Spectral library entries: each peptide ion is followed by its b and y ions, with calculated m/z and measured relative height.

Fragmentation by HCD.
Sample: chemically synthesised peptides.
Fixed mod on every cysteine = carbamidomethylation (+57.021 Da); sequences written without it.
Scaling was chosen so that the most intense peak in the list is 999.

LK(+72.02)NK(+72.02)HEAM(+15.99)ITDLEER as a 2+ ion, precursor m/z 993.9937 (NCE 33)
175.119[567] <y(1)>
304.162[698] <y(2)>
314.207[567] <b(2)>
428.250[387] <b(3)>
433.204[163] <y(3)>
546.288[999] <y(4)>
628.366[356] <b(4)>
661.315[242] <y(5)>
680.314[180] <y(11)(2+)>
762.363[477] <y(6)>
765.425[420] <b(5)>
780.372[90] <y(12)(2+)>
837.394[237] <y(13)(2+)>
875.447[404] <y(7)>
894.468[600] <b(6)>
937.452[121] <y(14)(2+)>
965.505[331] <b(7)>
1022.482[149] <y(8)>
1093.519[330] <y(9)>
1112.541[126] <b(8)>
1222.562[343] <y(10)>
1225.625[94] <b(9)>
1359.621[447] <y(11)>
1441.699[130] <b(11)>
1559.737[67] <y(12)>
1673.780[120] <y(13)>

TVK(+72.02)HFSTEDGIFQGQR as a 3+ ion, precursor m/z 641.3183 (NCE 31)
175.119[156] <y(1)>
201.123[126] <b(2)>
244.632[29] <y(4)(2+)>
303.178[23] <y(2)>
318.167[154] <y(5)(2+)>
360.199[406] <y(3)>
374.709[7] <y(6)(2+)>
386.703[25] <b(6)(2+)>
401.239[32] <b(3)>
437.227[35] <b(7)(2+)>
488.258[445] <y(4)>
501.748[16] <b(8)(2+)>
538.298[79] <b(4)>
559.262[24] <b(9)(2+)>
587.772[28] <b(10)(2+)>
635.326[999] <y(5)>
644.314[3] <b(11)(2+)>
685.367[138] <b(5)>
748.410[76] <y(6)>
761.358[2] <y(13)(2+)>
772.399[98] <b(6)>
805.432[142] <y(7)>
861.416[35] <y(14)(2+)>
873.446[12] <b(7)>
910.950[5] <y(15)(2+)>
920.458[167] <y(8)>
1002.489[14] <b(8)>
1049.501[33] <y(9)>
1117.516[71] <b(9)>
1150.549[5] <y(10)>
1174.537[268] <b(10)>
1237.581[6] <y(11)>
1287.622[76] <b(11)>
1384.649[10] <y(12)>

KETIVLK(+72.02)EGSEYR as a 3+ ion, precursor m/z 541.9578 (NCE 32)
175.119[274] <y(1)>
258.145[92] <b(2)>
277.632[2] <y(4)(2+)>
306.143[15] <y(5)(2+)>
338.182[459] <y(2)>
359.193[30] <b(3)>
370.664[7] <y(6)(2+)>
442.776[31] <b(7)(2+)>
467.225[64] <y(3)>
470.722[152] <y(7)(2+)>
472.277[148] <b(4)>
507.298[13] <b(8)(2+)>
527.264[122] <y(8)(2+)>
554.257[240] <y(4)>
571.345[349] <b(5)>
576.798[4] <y(9)(2+)>
611.278[999] <y(5)>
633.340[9] <y(10)(2+)>
684.429[423] <b(6)>
725.377[8] <b(12)(2+)>
740.321[930] <y(6)>
884.545[38] <b(7)>
940.437[182] <y(7)>
1013.588[3] <b(8)>
1053.521[26] <y(8)>

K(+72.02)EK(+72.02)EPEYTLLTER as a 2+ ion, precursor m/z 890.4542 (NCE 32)
175.119[443] <y(1)>
304.162[26] <y(2)>
330.166[697] <b(2)>
405.209[179] <y(3)>
518.293[116] <y(4)>
530.282[442] <b(3)>
631.377[91] <y(5)>
659.325[239] <b(4)>
732.425[133] <y(6)>
803.398[229] <b(12)(2+)>
885.420[125] <b(6)>
895.488[68] <y(7)>
1024.531[20] <y(8)>
1048.483[41] <b(7)>
1121.584[999] <y(9)>
1250.626[221] <y(10)>
1262.615[21] <b(9)>
1450.742[139] <y(11)>
1579.785[116] <y(12)>

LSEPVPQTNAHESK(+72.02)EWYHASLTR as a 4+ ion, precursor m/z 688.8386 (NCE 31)
175.119[77] <y(1)>
201.123[170] <b(2)>
276.167[33] <y(2)>
330.166[42] <b(3)>
342.693[101] <y(6)(2+)>
389.251[24] <y(3)>
424.225[39] <y(7)(2+)>
427.219[19] <b(4)>
476.283[63] <y(4)>
483.909[7] <y(11)(3+)>
517.264[80] <y(8)(2+)>
526.287[23] <b(5)>
547.320[94] <y(5)>
572.609[14] <y(13)(3+)>
634.303[21] <y(15)(3+)>
652.318[3] <b(12)(2+)>
667.985[55] <y(16)(3+)>
684.379[148] <y(6)>
710.672[26] <y(17)(3+)>
725.360[5] <y(11)(2+)>
743.022[999] <y(18)(3+)>
776.045[6] <y(19)(3+)>
789.881[22] <y(12)(2+)>
808.396[75] <y(20)(3+)>
847.442[83] <y(7)>
851.410[17] <y(21)(3+)>
858.410[55] <y(13)(2+)>
860.413[1] <b(15)(2+)>
893.929[24] <y(14)(2+)>
950.950[77] <y(15)(2+)>
1001.474[92] <y(16)(2+)>
1033.521[45] <y(8)>
1065.504[58] <y(17)(2+)>
1114.030[342] <y(18)(2+)>
1162.564[25] <y(9)>
1163.564[13] <y(19)(2+)>
1174.585[2] <b(11)>
1212.091[25] <y(20)(2+)>
1362.680[4] <y(10)>
1390.660[7] <b(13)>
1449.712[22] <y(11)>
1578.755[14] <y(12)>
1715.814[7] <y(13)>

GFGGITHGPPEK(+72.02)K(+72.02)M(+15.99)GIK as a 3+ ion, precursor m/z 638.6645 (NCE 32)
147.113[174] <y(1)>
159.113[8] <y(3)(2+)>
205.097[588] <b(2)>
260.197[28] <y(2)>
262.119[140] <b(3)>
317.218[92] <y(3)>
319.140[65] <b(4)>
332.689[8] <y(5)(2+)>
335.669[3] <b(7)(2+)>
412.706[10] <b(9)(2+)>
432.224[25] <b(5)>
461.233[20] <b(10)(2+)>
464.254[92] <y(4)>
497.268[33] <y(7)(2+)>
545.794[59] <y(8)(2+)>
594.321[84] <y(9)(2+)>
622.831[52] <y(10)(2+)>
664.370[82] <y(5)>
670.331[41] <b(7)>
691.361[243] <y(11)(2+)>
725.870[22] <b(13)(2+)>
727.352[21] <b(8)>
741.885[152] <y(12)(2+)>
798.427[35] <y(13)(2+)>
799.388[10] <b(14)(2+)>
826.937[140] <y(14)(2+)>
855.448[999] <y(15)(2+)>
864.486[78] <y(6)>
921.458[38] <b(10)>
993.529[50] <y(7)>
1050.500[8] <b(11)>
1090.581[66] <y(8)>
1187.634[176] <y(9)>
1244.656[198] <y(10)>
1381.714[16] <y(11)>

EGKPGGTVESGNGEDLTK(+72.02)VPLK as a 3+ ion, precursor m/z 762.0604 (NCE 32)
147.113[372] <y(1)>
187.071[110] <b(2)>
260.197[127] <y(2)>
314.158[116] <b(7)(2+)>
315.166[114] <b(3)>
357.250[999] <y(3)>
379.245[31] <y(6)(2+)>
412.219[34] <b(4)>
435.787[22] <y(7)(2+)>
456.318[148] <y(4)>
526.262[20] <b(6)>
585.773[29] <b(13)(2+)>
627.310[84] <b(7)>
656.434[114] <y(5)>
707.808[16] <b(15)(2+)>
726.378[260] <b(8)>
757.482[422] <y(6)>
855.421[91] <b(9)>
870.566[245] <y(7)>
908.470[15] <y(17)(2+)>
942.453[48] <b(10)>
964.466[15] <b(19)(2+)>
985.593[358] <y(8)>
999.474[62] <b(11)>
1113.517[28] <b(12)>
1114.635[34] <y(9)>
1170.539[10] <b(13)>
1171.657[38] <y(10)>
1285.700[10] <y(11)>
1414.608[71] <b(15)>
1527.692[7] <b(16)>
1558.796[4] <y(14)>